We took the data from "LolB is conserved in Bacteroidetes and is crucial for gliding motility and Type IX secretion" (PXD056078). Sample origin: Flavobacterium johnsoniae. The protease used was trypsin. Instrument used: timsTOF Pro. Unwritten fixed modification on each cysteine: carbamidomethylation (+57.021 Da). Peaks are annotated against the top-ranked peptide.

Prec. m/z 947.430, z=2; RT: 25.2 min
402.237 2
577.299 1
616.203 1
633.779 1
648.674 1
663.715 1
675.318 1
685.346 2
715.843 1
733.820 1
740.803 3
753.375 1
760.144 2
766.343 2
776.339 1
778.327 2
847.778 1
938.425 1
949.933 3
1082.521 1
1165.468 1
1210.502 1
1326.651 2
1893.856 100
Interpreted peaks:
402.237 → y4
685.346 → y7 +GPE
633.779 → b12^2+
938.425 → precursor-18^2+
1893.856 → precursor
Match: CGGHLGHIFDDGPEPTGK (prob. 0.60)
Observed mass: 1892.845 Da